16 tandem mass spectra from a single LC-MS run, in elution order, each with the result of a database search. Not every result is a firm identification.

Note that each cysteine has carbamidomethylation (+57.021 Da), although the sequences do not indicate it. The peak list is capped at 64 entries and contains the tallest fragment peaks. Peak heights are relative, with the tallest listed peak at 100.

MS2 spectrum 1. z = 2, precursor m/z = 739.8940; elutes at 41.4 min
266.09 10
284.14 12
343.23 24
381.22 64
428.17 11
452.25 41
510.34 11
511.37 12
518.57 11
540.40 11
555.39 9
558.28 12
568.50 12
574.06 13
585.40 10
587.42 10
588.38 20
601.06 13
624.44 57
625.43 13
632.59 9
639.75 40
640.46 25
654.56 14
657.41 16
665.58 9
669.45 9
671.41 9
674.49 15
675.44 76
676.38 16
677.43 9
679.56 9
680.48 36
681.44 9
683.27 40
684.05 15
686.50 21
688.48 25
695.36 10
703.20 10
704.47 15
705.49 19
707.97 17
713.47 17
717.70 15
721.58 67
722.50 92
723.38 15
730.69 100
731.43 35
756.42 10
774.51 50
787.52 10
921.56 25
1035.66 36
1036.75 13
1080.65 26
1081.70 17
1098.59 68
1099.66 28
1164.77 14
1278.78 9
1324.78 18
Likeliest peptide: LSNENFVSK[Label:13C(6)15N(2)]APEK[Label:13C(6)15N(2)]
Match probability: 0.99
Modified residues: a heavy SILAC label on K9 and a heavy SILAC label on K13; Chemical formula: C52[13C]12H103N13[15N]4O22; Theoretical neutral mass: 1477.7748 Da; Error: -0.9 ppm; Matched intensity: 51%; Bonds covered: 12 of 12; Source protein: Valine--tRNA ligase (valS, A6QHJ8); Precursor neutral mass: 1477.773 Da
Matched peaks:
m/z 284.14: y(2)
m/z 381.22: y(3)
m/z 452.25: y(4)
m/z 518.57: y(9) 2+
m/z 558.28: b(5)
m/z 588.38: y(5)
m/z 639.75: y(11) 2+
m/z 657.41: y(6)-H2O
m/z 675.44: y(6)
m/z 676.38: y(6) isotope
m/z 683.27: y(12) 2+
m/z 705.49: b(6)
m/z 730.69: parent-H2O 2+
m/z 774.51: y(7)
m/z 921.56: y(8)
m/z 1035.66: y(9)
m/z 1036.75: y(9) isotope
m/z 1080.65: b(10)-H2O
m/z 1081.70: b(10)-H2O isotope
m/z 1098.59: b(10)
m/z 1099.66: b(10) isotope
m/z 1164.77: y(10)
m/z 1278.78: y(11)
m/z 1324.78: b(12)

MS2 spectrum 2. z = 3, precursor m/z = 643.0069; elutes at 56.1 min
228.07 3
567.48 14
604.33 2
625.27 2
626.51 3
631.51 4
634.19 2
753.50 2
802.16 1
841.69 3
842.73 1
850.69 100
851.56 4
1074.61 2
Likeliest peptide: VQPPHYVDK[Label:13C(6)15N(2)]NDPFVQK[Label:13C(6)15N(2)]
Match probability: 0.90
Modified residues: a heavy SILAC label on K9 and a heavy SILAC label on K16; Chemical formula: C76[13C]12H131N19[15N]4O25; Theoretical neutral mass: 1925.9970 Da; Error: +0.9 ppm; Matched intensity: 86%; Bonds covered: 2 of 15; Source protein: Putative dipeptidase SAV1751 (SAV1751, Q7A2R1); Precursor neutral mass: 1925.999 Da
Matched peaks:
m/z 228.07: b(2)
m/z 567.48: y(14) 3+
m/z 626.51: y(5)
m/z 841.69: y(14)-H2O 2+
m/z 850.69: y(14) 2+

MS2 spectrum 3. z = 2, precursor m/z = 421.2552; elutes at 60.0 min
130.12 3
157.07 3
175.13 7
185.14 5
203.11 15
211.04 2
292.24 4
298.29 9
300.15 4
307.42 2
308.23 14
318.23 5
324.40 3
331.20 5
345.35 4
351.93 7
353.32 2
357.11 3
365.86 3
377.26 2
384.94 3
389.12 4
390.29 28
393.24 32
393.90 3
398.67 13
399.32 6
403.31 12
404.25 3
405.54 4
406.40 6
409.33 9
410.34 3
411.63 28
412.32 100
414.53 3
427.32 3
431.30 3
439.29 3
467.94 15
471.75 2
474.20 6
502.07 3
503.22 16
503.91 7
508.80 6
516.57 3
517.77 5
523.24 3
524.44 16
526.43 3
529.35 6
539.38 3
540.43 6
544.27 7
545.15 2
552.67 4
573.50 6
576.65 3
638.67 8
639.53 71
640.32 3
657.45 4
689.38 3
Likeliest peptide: TTDLLIR[Label:13C(6)15N(4)]
Match probability: 0.99
Modified residues: a heavy SILAC label on R7; Chemical formula: C30[13C]6H66N6[15N]4O12; Theoretical neutral mass: 840.4944 Da; Error: +1.7 ppm; Matched intensity: 50%; Bonds covered: 5 of 6; Source protein: Aspartokinase (thrA, A0A0H3KCK0); Precursor neutral mass: 840.496 Da
Matched peaks:
m/z 175.13: a(2)
m/z 203.11: b(2)
m/z 298.29: y(2)
m/z 300.15: b(3)-H2O
m/z 318.23: b(3)
m/z 393.24: y(3)-H2O
m/z 403.31: a(4)
m/z 412.32: parent-H2O 2+
m/z 431.30: b(4)
m/z 524.44: y(4)
m/z 526.43: b(5)-H2O
m/z 544.27: b(5)
m/z 545.15: b(5) isotope
m/z 639.53: y(5)
m/z 657.45: b(6)

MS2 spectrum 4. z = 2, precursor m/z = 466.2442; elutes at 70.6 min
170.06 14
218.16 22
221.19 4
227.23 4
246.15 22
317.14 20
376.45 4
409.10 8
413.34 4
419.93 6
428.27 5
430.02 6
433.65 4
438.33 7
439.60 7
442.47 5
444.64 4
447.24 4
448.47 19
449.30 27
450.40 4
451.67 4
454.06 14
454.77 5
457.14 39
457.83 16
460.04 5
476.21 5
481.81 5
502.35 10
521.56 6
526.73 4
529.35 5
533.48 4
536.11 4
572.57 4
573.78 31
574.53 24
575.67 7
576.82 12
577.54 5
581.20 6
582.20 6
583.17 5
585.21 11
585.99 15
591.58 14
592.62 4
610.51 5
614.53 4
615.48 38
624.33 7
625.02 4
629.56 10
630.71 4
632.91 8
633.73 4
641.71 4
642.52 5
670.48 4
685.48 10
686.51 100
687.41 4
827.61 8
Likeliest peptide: NMALEAFK[Label:13C(6)15N(2)]
Match probability: 0.95
Modified residues: a heavy SILAC label on K8; Chemical formula: C35[13C]6H66N8[15N]2O12S; Theoretical neutral mass: 930.4724 Da; Error: +1.5 ppm; Matched intensity: 38%; Bonds covered: 3 of 7; Source protein: D-alanine--D-alanine ligase (ddl, A6QIS7); Precursor neutral mass: 930.474 Da
Matched peaks:
m/z 218.16: a(2)
m/z 246.15: b(2)
m/z 317.14: b(3)
m/z 413.34: b(4)-NH3
m/z 457.14: parent-H2O 2+
m/z 502.35: y(4)
m/z 615.48: y(5)
m/z 686.51: y(6)
m/z 687.41: y(6) isotope

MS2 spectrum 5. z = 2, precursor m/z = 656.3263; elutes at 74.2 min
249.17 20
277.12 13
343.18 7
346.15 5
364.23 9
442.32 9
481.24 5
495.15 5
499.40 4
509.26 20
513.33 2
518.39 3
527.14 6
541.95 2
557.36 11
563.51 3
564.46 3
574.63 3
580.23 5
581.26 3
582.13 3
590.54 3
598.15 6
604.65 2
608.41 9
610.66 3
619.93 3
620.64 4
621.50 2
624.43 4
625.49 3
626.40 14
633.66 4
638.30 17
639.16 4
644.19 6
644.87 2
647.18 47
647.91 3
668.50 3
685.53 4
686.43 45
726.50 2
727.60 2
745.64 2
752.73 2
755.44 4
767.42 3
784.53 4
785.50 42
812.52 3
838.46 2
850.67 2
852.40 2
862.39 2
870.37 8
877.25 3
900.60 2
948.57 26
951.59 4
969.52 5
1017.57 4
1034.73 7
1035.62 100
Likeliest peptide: YLSYVEDVGTR[Label:13C(6)15N(4)]
Match probability: 0.99
Modified residues: a heavy SILAC label on R11; Chemical formula: C52[13C]6H88N10[15N]4O20; Theoretical neutral mass: 1310.6382 Da; Error: -0.1 ppm; Matched intensity: 73%; Bonds covered: 7 of 10; Source protein: Molybdenum cofactor biosynthesis protein B (moaB, P65406); Precursor neutral mass: 1310.638 Da
Matched peaks:
m/z 249.17: a(2)
m/z 277.12: b(2)
m/z 343.18: y(3)
m/z 346.15: b(3)-H2O
m/z 364.23: b(3)
m/z 442.32: y(4)
m/z 499.40: a(4)
m/z 509.26: b(4)-H2O
m/z 557.36: y(5)
m/z 608.41: b(5)-H2O
m/z 626.40: b(5)
m/z 647.18: parent-H2O 2+
m/z 686.43: y(6)
m/z 755.44: b(6)
m/z 767.42: y(7)-H2O
m/z 785.50: y(7)
m/z 852.40: b(7)-H2O
m/z 870.37: b(7)
m/z 948.57: y(8)
m/z 951.59: b(8)-H2O
m/z 969.52: b(8)
m/z 1017.57: y(9)-H2O
m/z 1035.62: y(9)

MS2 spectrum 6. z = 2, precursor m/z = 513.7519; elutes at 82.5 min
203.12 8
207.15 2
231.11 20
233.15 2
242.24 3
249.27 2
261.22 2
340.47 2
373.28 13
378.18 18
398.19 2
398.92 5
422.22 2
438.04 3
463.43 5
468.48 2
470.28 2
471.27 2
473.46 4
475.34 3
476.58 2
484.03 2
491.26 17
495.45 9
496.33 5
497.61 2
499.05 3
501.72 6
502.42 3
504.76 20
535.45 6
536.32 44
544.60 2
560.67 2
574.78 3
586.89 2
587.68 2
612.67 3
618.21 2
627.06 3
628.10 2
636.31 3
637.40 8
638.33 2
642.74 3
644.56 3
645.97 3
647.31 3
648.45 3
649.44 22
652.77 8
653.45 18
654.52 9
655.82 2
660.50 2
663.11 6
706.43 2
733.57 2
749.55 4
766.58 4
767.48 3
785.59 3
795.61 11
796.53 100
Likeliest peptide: TEFLYMGR[Label:13C(6)15N(4)]
Match probability: 0.99
Modified residues: a heavy SILAC label on R8; Chemical formula: C40[13C]6H69N7[15N]4O13S; Theoretical neutral mass: 1025.4880 Da; Error: +1.2 ppm; Matched intensity: 57%; Bonds covered: 5 of 7; Precursor neutral mass: 1025.489 Da
Matched peaks:
m/z 203.12: a(2)
m/z 231.11: b(2)
m/z 242.24: y(2)
m/z 373.28: y(3)
m/z 378.18: b(3)
m/z 491.26: b(4)
m/z 504.76: parent-H2O 2+
m/z 536.32: y(4)
m/z 636.31: b(5)-H2O
m/z 649.44: y(5)
m/z 796.53: y(6)

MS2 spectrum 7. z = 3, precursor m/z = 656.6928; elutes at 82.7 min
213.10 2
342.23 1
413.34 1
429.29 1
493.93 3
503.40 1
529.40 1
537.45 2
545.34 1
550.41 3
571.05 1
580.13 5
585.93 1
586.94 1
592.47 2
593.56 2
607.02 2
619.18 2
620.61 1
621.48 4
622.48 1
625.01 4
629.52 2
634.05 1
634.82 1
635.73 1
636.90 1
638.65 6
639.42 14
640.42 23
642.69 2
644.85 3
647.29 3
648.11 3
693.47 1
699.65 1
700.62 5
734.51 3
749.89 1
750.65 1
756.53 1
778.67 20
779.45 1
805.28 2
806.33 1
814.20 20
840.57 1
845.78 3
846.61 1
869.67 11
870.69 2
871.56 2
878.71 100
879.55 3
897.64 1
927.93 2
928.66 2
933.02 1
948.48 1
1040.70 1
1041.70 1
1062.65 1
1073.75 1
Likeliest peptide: LVEAGVDVLVIDTAHGHSK[Label:13C(6)15N(2)]
Match probability: 0.90
Modified residues: a heavy SILAC label on K19; Chemical formula: C80[13C]6H142N22[15N]2O28; Theoretical neutral mass: 1967.0567 Da; Error: -0.1 ppm; Matched intensity: 54%; Bonds covered: 5 of 18; Source protein: Inosine-5'-monophosphate dehydrogenase (guaB, P65169); Precursor neutral mass: 1967.057 Da
Matched peaks:
m/z 213.10: b(2)
m/z 700.62: y(13) 2+
m/z 778.67: y(15) 2+
m/z 814.20: y(16) 2+
m/z 869.67: y(17)-H2O 2+
m/z 878.71: y(17) 2+
m/z 927.93: y(18) 2+

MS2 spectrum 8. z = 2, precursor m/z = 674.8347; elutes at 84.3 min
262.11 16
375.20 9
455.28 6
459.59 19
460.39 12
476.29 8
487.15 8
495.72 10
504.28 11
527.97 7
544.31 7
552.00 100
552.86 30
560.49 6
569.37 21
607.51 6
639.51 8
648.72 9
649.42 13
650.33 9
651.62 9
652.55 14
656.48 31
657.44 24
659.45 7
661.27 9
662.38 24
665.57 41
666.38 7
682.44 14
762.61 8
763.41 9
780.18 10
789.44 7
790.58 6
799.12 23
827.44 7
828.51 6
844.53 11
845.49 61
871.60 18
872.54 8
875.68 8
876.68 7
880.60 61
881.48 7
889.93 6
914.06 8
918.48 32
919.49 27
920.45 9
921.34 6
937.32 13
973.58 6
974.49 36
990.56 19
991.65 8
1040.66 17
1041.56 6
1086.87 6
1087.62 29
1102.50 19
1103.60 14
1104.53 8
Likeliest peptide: LEDYLQIDSSR[Label:13C(6)15N(4)]
Match probability: 0.55
Not ruled out: none of these [0.45]
Precursor neutral mass: 1347.655 Da
Matched peaks:
m/z 569.37: y(5)-H2O
m/z 665.57: parent-H2O 2+
m/z 762.61: b(6)
m/z 974.49: y(8)-NH3
m/z 990.56: b(8)

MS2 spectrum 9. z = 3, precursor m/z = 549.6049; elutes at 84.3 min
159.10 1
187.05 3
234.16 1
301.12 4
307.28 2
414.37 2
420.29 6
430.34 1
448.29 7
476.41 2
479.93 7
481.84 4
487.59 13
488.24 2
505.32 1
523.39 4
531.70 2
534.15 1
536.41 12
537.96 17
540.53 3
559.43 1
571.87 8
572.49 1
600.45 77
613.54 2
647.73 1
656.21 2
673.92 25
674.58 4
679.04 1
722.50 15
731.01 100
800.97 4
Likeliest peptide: GENFGALMITHYQR[Label:13C(6)15N(4)]
Match probability: 0.99
Modified residues: a heavy SILAC label on R14; Chemical formula: C66[13C]6H109N17[15N]4O21S; Theoretical neutral mass: 1645.7910 Da; Error: +1.1 ppm; Matched intensity: 75%; Bonds covered: 7 of 13; Source protein: FeS assembly ATPase SufC (sufC, A0A0H3K7Q2); Precursor neutral mass: 1645.793 Da
Matched peaks:
m/z 187.05: b(2)
m/z 301.12: b(3)
m/z 420.29: a(4)
m/z 448.29: b(4)
m/z 476.41: y(3)
m/z 479.93: y(7) 2+
m/z 536.41: y(8) 2+
m/z 571.87: y(9) 2+
m/z 600.45: y(10) 2+
m/z 673.92: y(11) 2+
m/z 731.01: y(12) 2+

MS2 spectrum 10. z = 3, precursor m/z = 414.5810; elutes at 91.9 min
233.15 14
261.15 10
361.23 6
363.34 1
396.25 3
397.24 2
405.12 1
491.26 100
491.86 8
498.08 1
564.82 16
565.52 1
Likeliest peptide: LFFIGEAIR[Label:13C(6)15N(4)]R[Label:13C(6)15N(4)]
Match probability: 0.85
Not ruled out: none of these [0.15]
Modified residues: a heavy SILAC label on R9 and a heavy SILAC label on R10; Chemical formula: C46[13C]12H92N8[15N]8O13; Theoretical neutral mass: 1240.7195 Da; Error: +1.3 ppm; Matched intensity: 89%; Bonds covered: 3 of 9; Source protein: Carbamoyl phosphate synthase large chain (carB, A6QGA4); Precursor neutral mass: 1240.721 Da
Matched peaks:
m/z 233.15: a(2)
m/z 261.15: b(2)
m/z 361.23: y(6) 2+
m/z 491.26: y(8) 2+
m/z 564.82: y(9) 2+

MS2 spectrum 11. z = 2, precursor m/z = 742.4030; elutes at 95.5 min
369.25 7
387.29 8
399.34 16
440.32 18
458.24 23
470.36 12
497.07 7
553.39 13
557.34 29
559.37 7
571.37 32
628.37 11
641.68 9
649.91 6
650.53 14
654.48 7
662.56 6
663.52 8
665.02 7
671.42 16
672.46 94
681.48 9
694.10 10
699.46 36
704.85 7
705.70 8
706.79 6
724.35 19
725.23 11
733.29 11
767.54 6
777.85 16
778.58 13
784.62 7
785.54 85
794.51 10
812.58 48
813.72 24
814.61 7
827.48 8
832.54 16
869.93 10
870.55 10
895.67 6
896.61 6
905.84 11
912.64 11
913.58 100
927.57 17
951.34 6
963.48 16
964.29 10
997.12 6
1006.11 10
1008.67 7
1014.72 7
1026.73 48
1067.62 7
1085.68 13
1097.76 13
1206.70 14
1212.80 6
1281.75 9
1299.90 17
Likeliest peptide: AISDALQIDSATIR[Label:13C(6)15N(4)]
Match probability: 0.99
Modified residues: a heavy SILAC label on R14; Chemical formula: C56[13C]6H108N14[15N]4O23; Theoretical neutral mass: 1482.7917 Da; Error: -0.2 ppm; Matched intensity: 73%; Bonds covered: 10 of 13; Source protein: Redox-sensing transcriptional repressor Rex (rex, A6QIP3); Precursor neutral mass: 1482.791 Da
Matched peaks:
m/z 369.25: b(4)-H2O
m/z 387.29: b(4)
m/z 399.34: y(3)
m/z 440.32: b(5)-H2O
m/z 458.24: b(5)
m/z 470.36: y(4)
m/z 553.39: b(6)-H2O
m/z 557.34: y(5)
m/z 571.37: b(6)
m/z 650.53: y(12) 2+
m/z 654.48: y(6)-H2O
m/z 671.42: a(7)
m/z 672.46: y(6)
m/z 681.48: b(7)-H2O
m/z 699.46: b(7)
m/z 733.29: parent-H2O 2+
m/z 767.54: y(7)-H2O
m/z 784.62: a(8)
m/z 785.54: y(7)
m/z 794.51: b(8)-H2O
m/z 812.58: b(8)
m/z 813.72: b(8) isotope
m/z 895.67: y(8)-H2O
m/z 896.61: y(8)-NH3
m/z 913.58: y(8)
m/z 927.57: b(9)
m/z 1008.67: y(9)-H2O
m/z 1014.72: b(10)
m/z 1026.73: y(9)
m/z 1067.62: b(11)-H2O
m/z 1085.68: b(11)
m/z 1097.76: y(10)
m/z 1212.80: y(11)
m/z 1281.75: b(13)-H2O or y(12)-H2O
m/z 1299.90: y(12) or b(13)

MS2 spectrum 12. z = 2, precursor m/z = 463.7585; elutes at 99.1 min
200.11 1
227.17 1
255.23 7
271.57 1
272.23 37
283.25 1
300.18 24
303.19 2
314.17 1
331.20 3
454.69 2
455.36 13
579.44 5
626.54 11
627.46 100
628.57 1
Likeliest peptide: none found
Precursor neutral mass: 925.502 Da

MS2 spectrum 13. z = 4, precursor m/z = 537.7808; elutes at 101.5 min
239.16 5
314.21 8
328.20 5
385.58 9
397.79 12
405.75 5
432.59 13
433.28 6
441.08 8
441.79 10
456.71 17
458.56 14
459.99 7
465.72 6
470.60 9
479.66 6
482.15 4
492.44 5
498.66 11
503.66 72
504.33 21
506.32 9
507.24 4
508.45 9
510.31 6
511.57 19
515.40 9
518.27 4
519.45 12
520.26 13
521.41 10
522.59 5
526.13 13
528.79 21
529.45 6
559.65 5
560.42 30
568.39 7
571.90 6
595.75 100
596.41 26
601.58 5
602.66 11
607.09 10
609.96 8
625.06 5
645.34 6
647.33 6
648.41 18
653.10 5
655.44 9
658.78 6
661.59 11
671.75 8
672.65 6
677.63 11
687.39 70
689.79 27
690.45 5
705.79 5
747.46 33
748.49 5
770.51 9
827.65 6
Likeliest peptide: VR[Label:13C(6)15N(4)]ELFDGMAIPTSEDWK[Label:13C(6)15N(2)]K[Label:13C(6)15N(2)]
Match probability: 0.90
Modified residues: a heavy SILAC label on R2, a heavy SILAC label on K17 and a heavy SILAC label on K18; Chemical formula: C77[13C]18H148N16[15N]8O29S; Theoretical neutral mass: 2147.0931 Da; Error: +0.4 ppm; Matched intensity: 38%; Bonds covered: 7 of 17; Source protein: Ribonucleoside-diphosphate reductase (nrdE, A0A0H3KF30); Precursor neutral mass: 2147.094 Da
Matched peaks:
m/z 397.79: y(10) 3+
m/z 503.66: y(8) 2+
m/z 506.32: b(9)-H2O 2+
m/z 508.45: b(4)
m/z 515.40: b(9) 2+
m/z 560.42: y(9) 2+
m/z 571.90: b(10) 2+
m/z 595.75: y(10) 2+
m/z 655.44: b(5)
m/z 661.59: y(11) 2+
m/z 689.79: y(12) 2+
m/z 747.46: y(13) 2+

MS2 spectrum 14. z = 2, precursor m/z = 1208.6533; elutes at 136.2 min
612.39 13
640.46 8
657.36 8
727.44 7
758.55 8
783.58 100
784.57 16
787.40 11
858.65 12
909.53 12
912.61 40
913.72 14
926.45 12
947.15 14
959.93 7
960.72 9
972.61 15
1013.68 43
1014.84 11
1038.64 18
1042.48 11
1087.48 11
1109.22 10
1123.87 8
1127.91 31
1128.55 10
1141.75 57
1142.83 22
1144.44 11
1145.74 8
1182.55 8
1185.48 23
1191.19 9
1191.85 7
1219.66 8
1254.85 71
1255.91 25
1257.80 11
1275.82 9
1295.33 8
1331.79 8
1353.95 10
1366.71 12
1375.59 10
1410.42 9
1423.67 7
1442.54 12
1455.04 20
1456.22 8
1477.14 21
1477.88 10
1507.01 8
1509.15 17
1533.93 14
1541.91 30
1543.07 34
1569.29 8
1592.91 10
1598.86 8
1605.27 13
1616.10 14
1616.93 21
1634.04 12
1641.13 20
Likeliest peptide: TTIAQNFVSTVIQTEPSTSLIR[Label:13C(6)15N(4)]
Match probability: 0.90
Modified residues: a heavy SILAC label on R22; Chemical formula: C99[13C]6H176N24[15N]4O36; Theoretical neutral mass: 2415.2885 Da; Error: +1.5 ppm; Matched intensity: 57%; Bonds covered: 9 of 21; Source protein: Methionine import ATP-binding protein MetN 1 (metN1, Q99WE1); Precursor neutral mass: 2415.292 Da
Matched peaks:
m/z 612.39: b(6)-NH3
m/z 758.55: b(7)-H2O
m/z 783.58: y(7)
m/z 784.57: y(7) isotope
m/z 858.65: b(8)-NH3
m/z 912.61: y(8)
m/z 913.72: y(8) isotope
m/z 1013.68: y(9)
m/z 1014.84: y(9) isotope
m/z 1141.75: y(10)
m/z 1142.83: y(10) isotope
m/z 1145.74: b(11)-NH3
m/z 1254.85: y(11)
m/z 1255.91: y(11) isotope
m/z 1257.80: b(12)-H2O
m/z 1275.82: b(12)
m/z 1353.95: y(12)
m/z 1455.04: y(13)
m/z 1456.22: y(13) isotope
m/z 1541.91: y(14)
m/z 1543.07: y(14) isotope
m/z 1616.93: b(15)-NH3
m/z 1634.04: b(15)
m/z 1641.13: y(15)

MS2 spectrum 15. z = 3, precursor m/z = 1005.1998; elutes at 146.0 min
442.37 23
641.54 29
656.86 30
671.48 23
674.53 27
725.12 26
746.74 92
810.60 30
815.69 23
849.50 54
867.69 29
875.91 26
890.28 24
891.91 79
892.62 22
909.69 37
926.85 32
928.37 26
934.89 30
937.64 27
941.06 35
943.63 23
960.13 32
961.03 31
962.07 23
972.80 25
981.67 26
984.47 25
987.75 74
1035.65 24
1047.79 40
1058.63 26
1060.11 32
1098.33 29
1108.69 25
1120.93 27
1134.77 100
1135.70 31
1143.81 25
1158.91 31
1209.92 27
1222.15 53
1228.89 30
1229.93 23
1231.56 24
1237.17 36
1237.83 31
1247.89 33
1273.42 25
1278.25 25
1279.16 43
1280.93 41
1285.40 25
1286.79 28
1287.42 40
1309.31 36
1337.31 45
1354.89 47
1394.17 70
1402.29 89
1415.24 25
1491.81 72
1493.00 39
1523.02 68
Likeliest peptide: DK[Label:13C(6)15N(2)]TLLTEGMVLAIEPFISSNASFVTEGK[Label:13C(6)15N(2)]
Match probability: 0.90
Modified residues: a heavy SILAC label on K2 and a heavy SILAC label on K28; Chemical formula: C122[13C]12H217N27[15N]4O44S; Theoretical neutral mass: 3012.5700 Da; Error: +2.5 ppm; Matched intensity: 37%; Bonds covered: 11 of 27; Source protein: Methionine aminopeptidase (map, P0A078); Precursor neutral mass: 3012.578 Da
Matched peaks:
m/z 442.37: y(4)
m/z 671.48: y(6)-NH3
m/z 746.74: y(14) 2+
m/z 810.60: b(15) 2+
m/z 867.69: y(16) 2+
m/z 943.63: y(9)-NH3
m/z 984.47: b(18) 2+
m/z 1047.79: y(10)
m/z 1134.77: y(11)
m/z 1135.70: y(11) isotope
m/z 1209.92: b(11)
m/z 1237.17: b(23) 2+
m/z 1247.89: y(12)
m/z 1280.93: b(12)
m/z 1286.79: b(24) 2+
m/z 1337.31: b(25) 2+
m/z 1394.17: b(13)
m/z 1491.81: y(14)
m/z 1493.00: y(14) isotope
m/z 1523.02: b(14)

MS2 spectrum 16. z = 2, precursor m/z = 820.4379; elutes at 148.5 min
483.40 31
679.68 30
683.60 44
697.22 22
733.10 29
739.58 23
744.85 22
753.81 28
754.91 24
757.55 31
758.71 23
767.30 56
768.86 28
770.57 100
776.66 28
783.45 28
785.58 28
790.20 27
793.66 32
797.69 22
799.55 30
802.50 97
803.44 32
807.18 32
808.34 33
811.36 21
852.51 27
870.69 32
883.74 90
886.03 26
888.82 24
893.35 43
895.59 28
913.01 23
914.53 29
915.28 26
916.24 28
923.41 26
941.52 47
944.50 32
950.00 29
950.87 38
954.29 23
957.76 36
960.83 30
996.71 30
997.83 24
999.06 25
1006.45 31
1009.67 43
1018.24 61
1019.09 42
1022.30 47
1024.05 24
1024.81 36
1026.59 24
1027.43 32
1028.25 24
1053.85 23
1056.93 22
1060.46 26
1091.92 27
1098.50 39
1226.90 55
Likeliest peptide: GWGIDDLLSSIANIR[Label:13C(6)15N(4)]
Match probability: 0.80
Not ruled out: none of these [0.20]
Precursor neutral mass: 1638.861 Da
Matched peaks:
m/z 483.40: y(4)
m/z 683.60: y(6)
m/z 739.58: b(7)-H2O
m/z 757.55: b(7)
m/z 770.57: y(7)
m/z 852.51: b(8)-H2O
m/z 870.69: b(8)
m/z 883.74: y(8)
m/z 957.76: b(9)
m/z 996.71: y(9)
m/z 997.83: y(9) isotope
m/z 1026.59: b(10)-H2O
m/z 1226.90: y(11)

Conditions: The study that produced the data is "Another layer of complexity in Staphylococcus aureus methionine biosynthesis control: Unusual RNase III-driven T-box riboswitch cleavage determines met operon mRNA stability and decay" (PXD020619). Derived from Staphylococcus aureus subsp. aureus str. Newman. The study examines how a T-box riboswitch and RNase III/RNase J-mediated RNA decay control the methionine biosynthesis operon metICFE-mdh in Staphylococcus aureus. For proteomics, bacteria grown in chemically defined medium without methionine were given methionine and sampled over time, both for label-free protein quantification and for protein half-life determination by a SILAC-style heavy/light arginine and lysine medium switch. Proteolytic enzyme: trypsin. Which fragmentation method? CID. MS2 resolution: low (0.5 m/z tolerance).